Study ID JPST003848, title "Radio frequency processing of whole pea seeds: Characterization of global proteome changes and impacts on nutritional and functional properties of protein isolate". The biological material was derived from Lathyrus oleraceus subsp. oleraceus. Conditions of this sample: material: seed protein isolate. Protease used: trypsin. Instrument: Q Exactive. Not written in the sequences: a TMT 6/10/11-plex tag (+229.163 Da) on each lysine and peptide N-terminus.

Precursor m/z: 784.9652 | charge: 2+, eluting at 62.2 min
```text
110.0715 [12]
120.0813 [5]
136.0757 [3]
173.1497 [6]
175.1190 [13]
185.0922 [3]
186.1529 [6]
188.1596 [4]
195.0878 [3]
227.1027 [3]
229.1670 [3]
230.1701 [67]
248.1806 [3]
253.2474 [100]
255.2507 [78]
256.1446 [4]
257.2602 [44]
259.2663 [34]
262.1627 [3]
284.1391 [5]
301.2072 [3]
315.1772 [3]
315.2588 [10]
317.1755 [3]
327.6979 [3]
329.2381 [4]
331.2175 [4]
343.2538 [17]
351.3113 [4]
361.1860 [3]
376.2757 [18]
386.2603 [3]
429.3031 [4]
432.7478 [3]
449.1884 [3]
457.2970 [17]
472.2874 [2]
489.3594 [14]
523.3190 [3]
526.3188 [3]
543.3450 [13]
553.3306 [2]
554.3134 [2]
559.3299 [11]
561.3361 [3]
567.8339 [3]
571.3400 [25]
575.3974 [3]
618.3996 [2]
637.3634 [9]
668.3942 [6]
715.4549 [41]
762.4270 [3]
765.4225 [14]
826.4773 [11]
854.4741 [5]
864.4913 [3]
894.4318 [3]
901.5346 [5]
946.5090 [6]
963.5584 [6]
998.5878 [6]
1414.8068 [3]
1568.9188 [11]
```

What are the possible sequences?
1) LNNPWPELK	99%

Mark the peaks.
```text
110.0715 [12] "?"
120.0813 [5] "?"
136.0757 [3] "?"
173.1497 [6] "?"
175.1190 [13] "?"
185.0922 [3] "?"
186.1529 [6] "?"
188.1596 [4] "?"
195.0878 [3] "?"
227.1027 [3] "?"
229.1670 [3] "?"
230.1701 [67] "intact tag"
248.1806 [3] "?"
253.2474 [100] "?"
255.2507 [78] "?"
256.1446 [4] "?"
257.2602 [44] "?"
259.2663 [34] "?"
262.1627 [3] "?"
284.1391 [5] "?"
301.2072 [3] "?"
315.1772 [3] "?"
315.2588 [10] "a1"
317.1755 [3] "?"
327.6979 [3] "?"
329.2381 [4] "?"
331.2175 [4] "?"
343.2538 [17] "b1"
351.3113 [4] "?"
361.1860 [3] "?"
376.2757 [18] "y1"
386.2603 [3] "?"
429.3031 [4] "a2"
432.7478 [3] "?"
449.1884 [3] "?"
457.2970 [17] "b2"
472.2874 [2] "?"
489.3594 [14] "y2"
523.3190 [3] "?"
526.3188 [3] "?"
543.3450 [13] "a3"
553.3306 [2] "b3-H2O"
554.3134 [2] "b3-NH3"
559.3299 [11] "?"
561.3361 [3] "?"
567.8339 [3] "?"
571.3400 [25] "b3"
575.3974 [3] "?"
618.3996 [2] "y3"
637.3634 [9] "?"
668.3942 [6] "b4"
715.4549 [41] "y4"
762.4270 [3] "?"
765.4225 [14] "?"
826.4773 [11] "a5"
854.4741 [5] "b5"
864.4913 [3] "?"
894.4318 [3] "?"
901.5346 [5] "y5"
946.5090 [6] "?"
963.5584 [6] "?"
998.5878 [6] "y6"
1414.8068 [3] "?"
1568.9188 [11] "precursor"
```